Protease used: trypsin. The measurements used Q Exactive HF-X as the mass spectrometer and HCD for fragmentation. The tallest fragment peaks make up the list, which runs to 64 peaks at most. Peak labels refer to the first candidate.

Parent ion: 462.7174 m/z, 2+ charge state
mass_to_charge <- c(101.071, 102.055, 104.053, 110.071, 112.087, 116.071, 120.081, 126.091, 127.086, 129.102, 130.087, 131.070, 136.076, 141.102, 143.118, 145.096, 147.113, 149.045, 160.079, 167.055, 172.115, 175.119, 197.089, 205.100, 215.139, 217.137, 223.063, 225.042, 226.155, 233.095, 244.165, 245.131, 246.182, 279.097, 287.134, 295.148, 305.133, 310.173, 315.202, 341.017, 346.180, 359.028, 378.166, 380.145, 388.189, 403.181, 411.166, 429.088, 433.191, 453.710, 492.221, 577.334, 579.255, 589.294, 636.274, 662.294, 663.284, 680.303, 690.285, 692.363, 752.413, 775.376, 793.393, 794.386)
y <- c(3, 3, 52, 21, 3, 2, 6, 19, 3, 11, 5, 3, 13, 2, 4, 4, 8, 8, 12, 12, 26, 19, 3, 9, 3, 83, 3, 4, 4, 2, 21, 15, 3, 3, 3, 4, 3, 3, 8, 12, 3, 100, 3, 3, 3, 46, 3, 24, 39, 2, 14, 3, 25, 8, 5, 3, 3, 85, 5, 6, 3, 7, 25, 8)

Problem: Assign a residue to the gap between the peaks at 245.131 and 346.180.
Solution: Between the peaks lies a gap of 101.049, matching threonine (T), for which the residue mass is 101.048.

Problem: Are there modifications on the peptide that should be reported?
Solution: Nope.

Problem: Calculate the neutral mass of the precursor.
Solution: 923.420 Da, where the mass equals 2 times (m/z − 1.00728).

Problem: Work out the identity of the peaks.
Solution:
- y1, 175.119
- y4, 492.221
- y5, 579.255
- y6, 680.303
- y7, 793.393
- b2, 245.131
- b3, 346.180
- y2-NH3, 287.134
- y6-H2O, 662.294
- y7-H2O, 775.376
- y7-H2O^2+, 388.189
- a2, 217.137
- parent-H2O^2+, 453.710
- internal LT, 215.139
- imm. E, 102.055
- imm. M, 104.053
- imm. R-NH3, 112.087

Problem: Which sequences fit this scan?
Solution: MLTSGMER - very high

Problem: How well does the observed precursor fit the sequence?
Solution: Calc. m/z 462.7175, error -0.2 ppm.

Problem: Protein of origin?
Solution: Small ribosomal subunit protein uS3 (rpsC, Q9L0D4), residues 41 to 48.

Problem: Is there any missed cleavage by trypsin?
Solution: No missed cleavages.